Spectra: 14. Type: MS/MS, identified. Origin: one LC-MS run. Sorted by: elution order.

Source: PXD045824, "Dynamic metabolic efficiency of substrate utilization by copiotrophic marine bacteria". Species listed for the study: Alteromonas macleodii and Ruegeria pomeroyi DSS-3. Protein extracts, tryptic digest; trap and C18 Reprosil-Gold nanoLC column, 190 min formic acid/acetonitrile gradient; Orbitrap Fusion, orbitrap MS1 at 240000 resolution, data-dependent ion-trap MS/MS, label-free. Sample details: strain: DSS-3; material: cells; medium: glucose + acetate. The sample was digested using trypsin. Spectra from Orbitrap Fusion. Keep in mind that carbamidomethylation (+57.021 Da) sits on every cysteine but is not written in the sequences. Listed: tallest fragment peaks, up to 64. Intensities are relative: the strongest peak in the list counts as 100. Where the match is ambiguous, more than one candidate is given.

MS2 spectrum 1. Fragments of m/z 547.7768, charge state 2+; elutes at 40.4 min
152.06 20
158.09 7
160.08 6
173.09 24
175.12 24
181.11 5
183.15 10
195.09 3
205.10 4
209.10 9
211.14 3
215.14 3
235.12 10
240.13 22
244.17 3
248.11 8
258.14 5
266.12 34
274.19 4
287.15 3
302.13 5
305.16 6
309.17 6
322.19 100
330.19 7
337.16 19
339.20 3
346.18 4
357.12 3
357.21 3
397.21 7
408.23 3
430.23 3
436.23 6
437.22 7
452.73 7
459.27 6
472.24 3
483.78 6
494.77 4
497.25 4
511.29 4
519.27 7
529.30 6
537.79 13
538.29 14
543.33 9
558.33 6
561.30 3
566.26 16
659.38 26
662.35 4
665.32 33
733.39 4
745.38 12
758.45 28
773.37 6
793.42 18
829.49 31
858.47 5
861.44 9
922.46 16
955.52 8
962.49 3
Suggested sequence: TAEKVEDFR - 0.99
Calculated mass: 1093.5404 Da | Backbone bonds with an ion: 8 of 8 | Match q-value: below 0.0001 | Protein: MetFprotein-like protein (SPO1862, Q5LSA6) | Organism: Ruegeria pomeroyi | Neutral mass: 1093.539 Da
Ion assignments: y1+ (175.12), y2+ (322.19), y3+ (437.22), y4+ (566.26), y5+ (665.32), y6+ (793.42), y6++ (397.21), y7+ (922.46), y8++ (497.25), b2+ (173.09), b3+ (302.13), b4+ (430.23), b5+ (529.30), b7+ (773.37), y1-NH3+ (158.09), y2-NH3+ (305.16), y7-H2O++ (452.73), b5-H2O+ (511.29), int EK-H2O (240.13), int EK (258.14), int EKV-H2O (339.20), int EKV (357.21), int KVED (472.24)
Apparently also in the isolation window: AGHAVTVLGNR (2+), giving b3+ (266.12), b4+ (337.16), y3+ (346.18), b5+ (436.23), y4+ (459.27), y5+ (558.33), y6+ (659.38), y7+ (758.45), y8+ (829.49)

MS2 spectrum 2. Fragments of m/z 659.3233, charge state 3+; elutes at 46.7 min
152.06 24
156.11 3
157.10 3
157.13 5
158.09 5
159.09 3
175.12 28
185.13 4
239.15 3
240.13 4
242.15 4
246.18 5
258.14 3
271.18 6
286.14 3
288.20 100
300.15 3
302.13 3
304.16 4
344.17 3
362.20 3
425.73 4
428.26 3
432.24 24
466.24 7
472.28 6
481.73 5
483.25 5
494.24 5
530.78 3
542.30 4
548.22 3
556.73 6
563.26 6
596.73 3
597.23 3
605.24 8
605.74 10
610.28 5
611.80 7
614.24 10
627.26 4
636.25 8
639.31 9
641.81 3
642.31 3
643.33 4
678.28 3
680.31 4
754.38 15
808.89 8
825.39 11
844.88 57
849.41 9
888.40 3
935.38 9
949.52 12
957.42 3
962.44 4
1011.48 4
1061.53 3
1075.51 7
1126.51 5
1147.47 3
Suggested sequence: LASRNPDQEDRYQDLR - 0.99
Calculated mass: 1974.9508 Da | Backbone bonds with an ion: 9 of 15 | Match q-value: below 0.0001 | Protein: AAA+ ATPase domain-containing protein (SPOA0124, Q5LLA2) | Organism: Ruegeria pomeroyi | Neutral mass: 1974.948 Da
Ion assignments: y1+ (175.12), y2+ (288.20), y6++ (425.73), y7++ (483.25), y9++ (611.80), b2+ (185.13), b4+ (428.26), b5+ (542.30), b7+ (754.38), b9+ (1011.48), b10+ (1126.51), b11++ (641.81), b14++ (844.88), y1-NH3+ (158.09), y2-NH3+ (271.18), a2+ (157.13), int DRYQ (563.26), b11++ isotope (642.31)
Apparently also in the isolation window: VGEAHWGGYSQK (2+), giving b2+ (157.10), b3+ (286.14), y3+ (362.20), b5+ (494.24), y6+ (639.31), b6+ (680.31), y7+ (825.39), b9+ (957.42), y8+ (962.44)

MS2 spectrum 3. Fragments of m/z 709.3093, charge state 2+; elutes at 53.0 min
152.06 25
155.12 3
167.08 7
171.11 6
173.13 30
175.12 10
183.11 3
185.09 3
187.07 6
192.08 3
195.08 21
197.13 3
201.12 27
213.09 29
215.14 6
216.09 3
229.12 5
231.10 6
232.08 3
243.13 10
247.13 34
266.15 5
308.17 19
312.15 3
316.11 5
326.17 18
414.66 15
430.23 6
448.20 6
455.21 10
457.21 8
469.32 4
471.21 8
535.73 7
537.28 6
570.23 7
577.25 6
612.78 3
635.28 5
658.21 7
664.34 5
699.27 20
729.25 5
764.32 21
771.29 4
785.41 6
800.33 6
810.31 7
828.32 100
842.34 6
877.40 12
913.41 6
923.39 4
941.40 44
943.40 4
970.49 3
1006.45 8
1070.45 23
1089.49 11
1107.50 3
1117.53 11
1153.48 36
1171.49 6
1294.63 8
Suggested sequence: VAHM[Oxidation]DEEIETVE - 0.99
Calculated mass: 1416.6079 Da | Backbone bonds with an ion: 9 of 11 | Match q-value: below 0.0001 | Protein: Nif-specific regulatory protein (ntrX, Q5LRP0) | Organism: Ruegeria pomeroyi | Neutral mass: 1416.604 Da
Ion assignments: y2+ (247.13), b2+ (171.11), b3+ (308.17), b4+ (455.21), b5+ (570.23), b6+ (699.27), b7+ (828.32), b7++ (414.66), b8+ (941.40), b8++ (471.21), b9+ (1070.45), b9++ (535.73), b10+ (1171.49), y2-H2O+ (229.12), b6-CH4SO+ (635.28), b7-CH4SO+ (764.32), b7-H2O+ (810.31), b8-CH4SO+ (877.40), b8-H2O+ (923.39), b9-CH4SO+ (1006.45), b10-CH4SO+ (1107.50), b10-H2O+ (1153.48), b10-H2O++ (577.25), a7+ (800.33), a8+ (913.41), int TV-CO (173.13), int TV-H2O (183.11), int TV (201.12), int ET-H2O (213.09), int EI-CO (215.14), int ET (231.10), int EI (243.13)

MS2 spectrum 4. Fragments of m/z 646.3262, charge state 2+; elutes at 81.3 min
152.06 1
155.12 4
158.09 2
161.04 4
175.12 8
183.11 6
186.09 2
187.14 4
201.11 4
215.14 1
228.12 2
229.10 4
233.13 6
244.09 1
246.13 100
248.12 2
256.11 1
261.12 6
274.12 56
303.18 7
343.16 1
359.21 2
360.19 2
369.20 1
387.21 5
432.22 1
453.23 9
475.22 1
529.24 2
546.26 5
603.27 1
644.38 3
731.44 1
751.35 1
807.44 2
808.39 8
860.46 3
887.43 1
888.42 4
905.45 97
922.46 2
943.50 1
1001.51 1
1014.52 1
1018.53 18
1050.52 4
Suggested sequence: CIIPYVNEGAR - 0.99
Calculated mass: 1290.6391 Da | Backbone bonds with an ion: 7 of 10 | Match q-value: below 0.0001 | Protein: Fatty oxidation complex, alpha subunit (fabJ-1, Q5LPC8) | Organism: Ruegeria pomeroyi | Neutral mass: 1290.638 Da
Ion assignments: y1+ (175.12), y3+ (303.18), y4+ (432.22), y5+ (546.26), y7+ (808.39), y8+ (905.45), y8++ (453.23), y9+ (1018.53), b2+ (274.12), b3+ (387.21), y1-NH3+ (158.09), y5-NH3+ (529.24), y8-H2O+ (887.43), y8-NH3+ (888.42), y9-NH3+ (1001.51), b2-H2O+ (256.11), b3-H2O+ (369.20), a2+ (246.13), a3+ (359.21), int PY-CO (233.13), int NE (244.09), int PY (261.12), int VNE (343.16), int PYV (360.19), int PYVNE (603.27)

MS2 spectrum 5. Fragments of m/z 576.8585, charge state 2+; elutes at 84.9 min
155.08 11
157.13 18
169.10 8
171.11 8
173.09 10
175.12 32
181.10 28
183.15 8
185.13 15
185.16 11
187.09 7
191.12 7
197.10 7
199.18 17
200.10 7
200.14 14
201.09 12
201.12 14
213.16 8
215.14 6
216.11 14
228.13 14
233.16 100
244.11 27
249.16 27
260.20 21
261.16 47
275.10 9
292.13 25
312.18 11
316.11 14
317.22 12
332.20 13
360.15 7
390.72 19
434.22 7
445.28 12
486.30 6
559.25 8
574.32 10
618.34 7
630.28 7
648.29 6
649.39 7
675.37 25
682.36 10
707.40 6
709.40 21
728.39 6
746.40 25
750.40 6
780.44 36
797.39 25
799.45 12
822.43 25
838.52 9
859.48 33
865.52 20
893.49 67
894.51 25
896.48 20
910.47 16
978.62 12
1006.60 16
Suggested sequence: GRLPGVEALLK - 0.90
Calculated mass: 1151.7026 Da | Backbone bonds with an ion: 4 of 10 | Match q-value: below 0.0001 | Protein: Peptidyl-dipeptidase, putative (SPO0414, Q5LWC8) | Organism: Ruegeria pomeroyi | Neutral mass: 1151.702 Da
Ion assignments: y2+ (260.20), b7+ (709.40), b8+ (780.44), b8++ (390.72), b10+ (1006.60), b2-NH3+ (197.10), a10+ (978.62)
Apparently also in the isolation window: FLAFTEGAAVK (2+), giving b2+ (261.16), y3+ (317.22), b3+ (332.20), y5+ (445.28), y6+ (574.32), y7+ (675.37), y8+ (822.43)

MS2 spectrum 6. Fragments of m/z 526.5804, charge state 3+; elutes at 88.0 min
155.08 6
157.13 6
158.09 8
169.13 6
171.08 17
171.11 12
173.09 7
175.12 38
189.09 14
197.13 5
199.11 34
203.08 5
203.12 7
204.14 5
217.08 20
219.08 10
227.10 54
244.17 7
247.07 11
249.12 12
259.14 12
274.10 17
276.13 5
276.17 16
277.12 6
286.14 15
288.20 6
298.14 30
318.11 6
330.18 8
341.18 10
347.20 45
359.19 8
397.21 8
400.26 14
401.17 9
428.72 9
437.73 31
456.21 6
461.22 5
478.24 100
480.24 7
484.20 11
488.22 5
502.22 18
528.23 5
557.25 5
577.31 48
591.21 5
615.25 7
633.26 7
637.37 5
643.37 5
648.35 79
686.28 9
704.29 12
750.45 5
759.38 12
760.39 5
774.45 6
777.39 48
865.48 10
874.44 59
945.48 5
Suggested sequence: TDGIDMAPEAVMATR - 0.99
Calculated mass: 1576.7225 Da | Backbone bonds with an ion: 12 of 14 | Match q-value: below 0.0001 | Protein: DNA topoisomerase 1 (topA, Q5LNX4) | Organism: Ruegeria pomeroyi | Neutral mass: 1576.719 Da
Ion assignments: y1+ (175.12), y2+ (276.17), y3+ (347.20), y4+ (478.24), y5+ (577.31), y6+ (648.35), y7+ (777.39), y8+ (874.44), y8++ (437.73), y9+ (945.48), b2+ (217.08), b3+ (274.10), b5+ (502.22), b6+ (633.26), b7+ (704.29), y1-NH3+ (158.09), y2-NH3+ (259.14), y3-NH3+ (330.18), y4-NH3+ (461.22), y7-H2O+ (759.38), y8-H2O++ (428.72), b5-H2O+ (484.20), b6-H2O+ (615.25), b7-H2O+ (686.28), a2+ (189.09), int AT-H2O (155.08), int GI (171.11), int AT (173.09), int PE-CO (199.11), int MA (203.08), int DM-CO (219.08), int PE (227.10), int DM (247.07), int DGI (286.14), int APE (298.14), int DMA (318.11), int PEAV (397.21), int DGID (401.17)

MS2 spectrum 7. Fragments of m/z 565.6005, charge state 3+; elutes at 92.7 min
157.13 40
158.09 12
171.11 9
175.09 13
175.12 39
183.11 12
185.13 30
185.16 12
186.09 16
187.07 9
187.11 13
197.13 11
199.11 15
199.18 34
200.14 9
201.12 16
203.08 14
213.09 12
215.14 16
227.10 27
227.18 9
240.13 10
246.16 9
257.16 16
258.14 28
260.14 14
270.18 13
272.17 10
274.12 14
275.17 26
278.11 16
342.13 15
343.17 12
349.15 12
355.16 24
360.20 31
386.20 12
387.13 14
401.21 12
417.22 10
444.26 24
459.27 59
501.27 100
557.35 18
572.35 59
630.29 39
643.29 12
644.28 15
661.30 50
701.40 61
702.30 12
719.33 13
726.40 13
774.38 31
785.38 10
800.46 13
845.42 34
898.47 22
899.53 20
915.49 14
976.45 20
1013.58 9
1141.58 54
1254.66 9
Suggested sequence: EGLYNAAMALCPEQK - 0.99
Calculated mass: 1693.7804 Da | Backbone bonds with an ion: 7 of 14 | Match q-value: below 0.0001 | Protein: Aminotransferase, classes I and II (SPO3417, Q5LMZ5) | Organism: Ruegeria pomeroyi | Neutral mass: 1693.780 Da
Ion assignments: y2+ (275.17), y4+ (501.27), y5+ (661.30), y6+ (774.38), y7+ (845.42), y8+ (976.45), b2+ (187.07), b7+ (719.33), y2-H2O+ (257.16), y2-NH3+ (258.14), y3-H2O+ (386.20), y5-H2O+ (643.29), b6-H2O+ (630.29), int AAM (274.12), int YNA (349.15), int PEQ (355.16), int CPE (387.13)

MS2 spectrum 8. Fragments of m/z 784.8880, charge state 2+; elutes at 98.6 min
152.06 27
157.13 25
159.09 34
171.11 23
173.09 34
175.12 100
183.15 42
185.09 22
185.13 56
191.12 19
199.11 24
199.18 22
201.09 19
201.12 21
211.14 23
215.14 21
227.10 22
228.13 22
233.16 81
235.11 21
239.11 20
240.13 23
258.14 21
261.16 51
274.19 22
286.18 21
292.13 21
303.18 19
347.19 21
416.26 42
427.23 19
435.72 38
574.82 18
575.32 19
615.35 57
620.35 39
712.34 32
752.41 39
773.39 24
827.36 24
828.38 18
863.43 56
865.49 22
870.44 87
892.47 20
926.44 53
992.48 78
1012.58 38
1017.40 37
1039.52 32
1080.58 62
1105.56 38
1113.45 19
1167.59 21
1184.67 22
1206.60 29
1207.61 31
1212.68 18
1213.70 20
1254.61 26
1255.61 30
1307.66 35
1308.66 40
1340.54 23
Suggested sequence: LAESGAIVDYLCTR picked at isotope +1 - 0.85; alternatively anything else - 0.15
Calculated mass: 1566.7712 Da | Backbone bonds with an ion: 8 of 13 | Neutral mass: 1567.761 Da (M+1 peak)
Ion assignments: y1+ (175.12), y5+ (712.34), y6+ (827.36), y7+ (926.44), y8+ (1039.52), y10+ (1167.59), y11+ (1254.61), b2+ (185.13), a2+ (157.13), a3+ (286.18), y11+ isotope (1255.61)
Apparently also in the isolation window: LFTTLENEGFIQR (2+), giving b2+ (261.16), y2+ (303.18), y3+ (416.26), y5+ (620.35), y7+ (863.43), y8+ (992.48), y9+ (1105.56), y10+ (1206.60), y11+ (1307.66)

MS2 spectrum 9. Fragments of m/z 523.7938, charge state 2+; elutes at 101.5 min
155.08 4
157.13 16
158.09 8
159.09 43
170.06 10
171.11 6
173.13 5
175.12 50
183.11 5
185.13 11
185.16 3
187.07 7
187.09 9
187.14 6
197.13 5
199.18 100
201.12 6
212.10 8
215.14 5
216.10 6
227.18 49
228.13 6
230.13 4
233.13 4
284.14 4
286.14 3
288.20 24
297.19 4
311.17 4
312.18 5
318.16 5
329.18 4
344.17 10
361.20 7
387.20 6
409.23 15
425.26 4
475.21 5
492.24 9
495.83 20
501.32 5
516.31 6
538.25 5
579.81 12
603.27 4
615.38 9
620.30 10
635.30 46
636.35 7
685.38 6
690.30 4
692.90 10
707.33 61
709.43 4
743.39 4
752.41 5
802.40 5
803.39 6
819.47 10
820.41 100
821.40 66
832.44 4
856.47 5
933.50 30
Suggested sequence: ILLSQMWR - 0.99
Calculated mass: 1045.5743 Da | Backbone bonds with an ion: 7 of 7 | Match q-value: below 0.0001 | Protein: Acetolactate synthase, catabolic, putative (SPO2885, Q5LPG3) | Organism: Ruegeria pomeroyi | Neutral mass: 1045.573 Da
Ion assignments: y1+ (175.12), y2+ (361.20), y3+ (492.24), y4+ (620.30), y5+ (707.33), y6+ (820.41), y7+ (933.50), b2+ (227.18), y1-NH3+ (158.09), y2-NH3+ (344.17), y3-NH3+ (475.21), y4-NH3+ (603.27), y5-NH3+ (690.30), y6-H2O+ (802.40), y6-NH3+ (803.39), a2+ (199.18), int LS-CO (173.13), int LS-H2O (183.11), int LS (201.12), int SQ (216.10), int LSQ-H2O (311.17), int LSQ (329.18), imm. W (159.09)

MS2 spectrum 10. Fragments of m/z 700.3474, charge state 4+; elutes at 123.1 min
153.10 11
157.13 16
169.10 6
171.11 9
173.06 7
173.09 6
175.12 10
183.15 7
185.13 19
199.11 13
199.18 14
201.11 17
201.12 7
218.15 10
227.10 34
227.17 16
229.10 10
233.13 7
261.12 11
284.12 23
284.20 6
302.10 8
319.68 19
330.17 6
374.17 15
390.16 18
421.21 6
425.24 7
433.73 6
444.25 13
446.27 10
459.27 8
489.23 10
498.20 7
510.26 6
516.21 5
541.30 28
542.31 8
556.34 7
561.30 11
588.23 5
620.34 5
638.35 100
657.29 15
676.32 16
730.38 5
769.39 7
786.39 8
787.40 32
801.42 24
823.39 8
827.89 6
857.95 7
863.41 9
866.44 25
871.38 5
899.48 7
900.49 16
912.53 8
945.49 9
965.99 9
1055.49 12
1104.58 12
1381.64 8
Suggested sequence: ILLSEPYEVPEFPADMTPMPPPEAK - 0.90
Calculated mass: 2797.3594 Da | Backbone bonds with an ion: 10 of 24 | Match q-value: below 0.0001 | Protein: Oxidoreductase, FAD-binding protein (SPOA0208, Q5LL21) | Organism: Ruegeria pomeroyi | Neutral mass: 2797.360 Da
Ion assignments: y2+ (218.15), y4+ (444.25), y5+ (541.30), y6+ (638.35), y6++ (319.68), y7+ (769.39), y8+ (866.44), y8++ (433.73), y13+ (1381.64), b2+ (227.17), b5+ (556.34), b8+ (945.49), y2-NH3+ (201.12), y3-NH3+ (330.17), y6-H2O+ (620.34), a2+ (199.18), int PAD (284.12), int PEF (374.17), int EPY (390.16), int PPPE (421.21), int PYEV (489.23), int PADMT (516.21), int PEFPAD (657.29)

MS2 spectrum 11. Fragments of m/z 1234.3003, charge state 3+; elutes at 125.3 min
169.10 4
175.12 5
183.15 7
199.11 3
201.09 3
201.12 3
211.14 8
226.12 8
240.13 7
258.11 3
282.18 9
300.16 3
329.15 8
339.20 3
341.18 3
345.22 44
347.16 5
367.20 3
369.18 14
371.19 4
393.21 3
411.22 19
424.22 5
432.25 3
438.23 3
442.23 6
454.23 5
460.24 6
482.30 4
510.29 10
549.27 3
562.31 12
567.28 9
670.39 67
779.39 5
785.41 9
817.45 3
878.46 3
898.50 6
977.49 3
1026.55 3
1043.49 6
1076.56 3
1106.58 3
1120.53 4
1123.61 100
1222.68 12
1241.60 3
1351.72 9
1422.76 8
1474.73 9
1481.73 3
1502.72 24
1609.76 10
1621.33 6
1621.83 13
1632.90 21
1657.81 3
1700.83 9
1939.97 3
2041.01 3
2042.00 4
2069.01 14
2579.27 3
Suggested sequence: LSSTAPEYDRPWVPTPAAEPLAEVPQIDPIDGLR - 0.99
Calculated mass: 3699.8784 Da | Backbone bonds with an ion: 16 of 33 | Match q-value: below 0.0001 | Protein: Phosphoribosylformylglycinamidine synthase subunit PurL (purL, Q5LS98) | Organism: Ruegeria pomeroyi | Neutral mass: 3699.879 Da
Ion assignments: y1+ (175.12), y3+ (345.22), y6+ (670.39), y7+ (785.41), y7++ (393.21), y8+ (898.50), y10+ (1123.61), y10++ (562.31), y11+ (1222.68), y12+ (1351.72), y13+ (1422.76), y15+ (1632.90), b2+ (201.12), b5+ (460.24), b10+ (1120.53), b13+ (1502.72), b15+ (1700.83), b19+ (2069.01), b30++ (1621.33), y10-NH3+ (1106.58), b4-H2O+ (371.19), b5-H2O+ (442.23), a5+ (432.25), a13+ (1474.73), a19+ (2041.01), int AP (169.10), int PL-CO (183.15), int PT (199.11), int AE (201.09), int PL (211.14), int PQ (226.12), int PAA (240.13), int PLA (282.18), int AEV (300.16), int PQI (339.20), int TPAA (341.18), int SSTA (347.16), int PTPA (367.20), int PAAE (369.18), int AEPL (411.22), int PTPAA (438.23), int EVPQ (454.23), int PLAEV (510.29), int PTPAAE (567.28), b30++ isotope (1621.83)

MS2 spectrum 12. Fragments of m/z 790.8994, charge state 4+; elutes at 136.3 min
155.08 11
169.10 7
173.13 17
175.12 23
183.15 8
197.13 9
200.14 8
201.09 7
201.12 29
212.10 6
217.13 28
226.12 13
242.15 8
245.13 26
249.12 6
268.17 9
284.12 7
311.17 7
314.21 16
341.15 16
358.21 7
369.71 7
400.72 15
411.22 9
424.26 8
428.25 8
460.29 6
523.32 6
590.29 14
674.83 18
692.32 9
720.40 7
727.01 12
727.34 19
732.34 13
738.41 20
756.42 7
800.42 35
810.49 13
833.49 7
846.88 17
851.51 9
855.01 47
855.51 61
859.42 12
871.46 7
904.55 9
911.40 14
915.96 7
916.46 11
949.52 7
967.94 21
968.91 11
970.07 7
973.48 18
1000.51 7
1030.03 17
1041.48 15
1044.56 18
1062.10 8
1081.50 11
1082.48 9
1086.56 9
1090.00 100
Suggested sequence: QLVSVAASLIPFLENDDANRALMGSNMQR - 0.90
Calculated mass: 3159.5805 Da | Backbone bonds with an ion: 11 of 28 | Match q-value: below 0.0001 | Protein: DNA-directed RNA polymerase subunit beta (rpoB, Q5LMQ5) | Organism: Ruegeria pomeroyi | Neutral mass: 3159.568 Da
Ion assignments: y1+ (175.12), y12++ (674.83), y13++ (732.34), y15++ (846.88), y16++ (911.40), y17++ (967.94), y18++ (1041.48), y19++ (1090.00), y19+++ (727.01), b2+ (242.15), b4+ (428.25), b8+ (756.42), y19-NH3++ (1081.50), b4-NH3+ (411.22), b8-H2O+ (738.41), int SLI (314.21), int IPF (358.21), y19+++ isotope (727.34)

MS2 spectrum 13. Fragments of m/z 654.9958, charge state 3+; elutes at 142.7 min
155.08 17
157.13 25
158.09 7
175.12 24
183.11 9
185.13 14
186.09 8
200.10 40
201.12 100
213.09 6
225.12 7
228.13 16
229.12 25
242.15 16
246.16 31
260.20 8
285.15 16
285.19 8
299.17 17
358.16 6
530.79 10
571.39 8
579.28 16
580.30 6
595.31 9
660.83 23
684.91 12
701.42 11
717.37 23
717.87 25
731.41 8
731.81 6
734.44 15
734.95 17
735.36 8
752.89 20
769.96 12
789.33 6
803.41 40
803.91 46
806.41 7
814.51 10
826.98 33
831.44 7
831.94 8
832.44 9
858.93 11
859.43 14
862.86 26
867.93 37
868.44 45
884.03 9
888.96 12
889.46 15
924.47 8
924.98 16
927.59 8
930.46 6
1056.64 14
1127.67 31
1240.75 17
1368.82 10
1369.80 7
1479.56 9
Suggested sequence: DLETALMELSEELASRR - 0.99
Calculated mass: 1961.9728 Da | Backbone bonds with an ion: 10 of 16 | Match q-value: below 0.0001 | Protein: Glutathione-regulated potassium-efflux system protein (SPO1424, Q5LTJ0) | Organism: Ruegeria pomeroyi | Neutral mass: 1961.966 Da
Ion assignments: y1+ (175.12), y6+ (731.41), y9++ (530.79), y10++ (595.31), y11++ (660.83), y12++ (717.37), y13++ (752.89), y14++ (803.41), y15++ (867.93), y16++ (924.47), b2+ (229.12), b3+ (358.16), y1-NH3+ (158.09), y8-NH3+ (930.46), y15-H2O++ (858.93), y15-NH3++ (859.43), a2+ (201.12), y12++ isotope (717.87), y14++ isotope (803.91), y15++ isotope (868.44), y16++ isotope (924.98)
Apparently also in the isolation window: GAALNAVQIAELLGREVLK (3+), giving b3+ (200.10), y2+ (260.20), y6+ (701.42), y7+ (814.51), y8+ (927.59), y9+ (1056.64), y10+ (1127.67), y11+ (1240.75), y12+ (1368.82)

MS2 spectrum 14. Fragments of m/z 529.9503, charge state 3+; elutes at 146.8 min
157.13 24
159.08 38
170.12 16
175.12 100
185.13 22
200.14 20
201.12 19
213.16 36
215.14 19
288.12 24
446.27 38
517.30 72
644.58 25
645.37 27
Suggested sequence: SAEQAKVDLEASIAR - 0.90
Calculated mass: 1586.8264 Da | Backbone bonds with an ion: 5 of 14 | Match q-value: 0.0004 | Protein: ATP synthase subunit b (atpF, Q5LNH2) | Organism: Ruegeria pomeroyi | Neutral mass: 1586.829 Da
Ion assignments: y1+ (175.12), y4+ (446.27), y5+ (517.30), b2+ (159.08), b3+ (288.12), int IA-CO (157.13), int IA (185.13), int AK (200.14), int SI (201.12)